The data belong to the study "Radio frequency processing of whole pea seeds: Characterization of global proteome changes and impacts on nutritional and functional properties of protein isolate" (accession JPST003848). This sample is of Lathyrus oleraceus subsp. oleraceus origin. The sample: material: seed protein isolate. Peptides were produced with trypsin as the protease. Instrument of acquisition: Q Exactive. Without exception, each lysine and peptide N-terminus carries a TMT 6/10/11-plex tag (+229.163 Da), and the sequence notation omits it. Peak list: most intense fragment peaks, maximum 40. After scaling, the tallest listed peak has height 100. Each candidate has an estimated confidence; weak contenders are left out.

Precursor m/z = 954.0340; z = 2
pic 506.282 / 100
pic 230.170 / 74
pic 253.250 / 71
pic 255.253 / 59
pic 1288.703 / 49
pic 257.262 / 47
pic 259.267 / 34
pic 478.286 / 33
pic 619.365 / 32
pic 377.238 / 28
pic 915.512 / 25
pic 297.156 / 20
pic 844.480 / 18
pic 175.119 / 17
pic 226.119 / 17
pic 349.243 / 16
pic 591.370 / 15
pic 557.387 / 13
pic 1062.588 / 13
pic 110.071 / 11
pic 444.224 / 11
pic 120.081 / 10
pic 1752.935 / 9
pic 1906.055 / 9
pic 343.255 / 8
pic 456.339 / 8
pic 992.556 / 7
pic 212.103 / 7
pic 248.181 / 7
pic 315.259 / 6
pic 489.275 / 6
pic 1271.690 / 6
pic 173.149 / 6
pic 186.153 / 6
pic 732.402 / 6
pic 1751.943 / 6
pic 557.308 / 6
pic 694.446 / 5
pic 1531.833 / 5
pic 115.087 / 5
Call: FELPQAFIATAQSVR, 99%
Modifications: only the fixed ones
Calculated monoisotopic mass: 1906.0515 Da
Matched intensity: 61%
Cleavages seen: 9 of 14
Taxon: Pisum sativum
Observed mass: 1906.053 Da
Ion assignments: 175.119: y1, 489.275: y4, 732.402: y7, 992.556: y9, 1288.703: y12, 377.238: b1, 506.282: b2, 619.365: b3, 844.480: b5, 915.512: b6, 1062.588: b7, 1271.690: y12-NH3, 349.243: a1, 478.286: a2, 591.370: a3, 226.119: internal-PQ, 297.156: internal-PQA, 444.224: internal-PQAF, 557.308: internal-PQAFI, 120.081: immonium F, 230.170: tag ion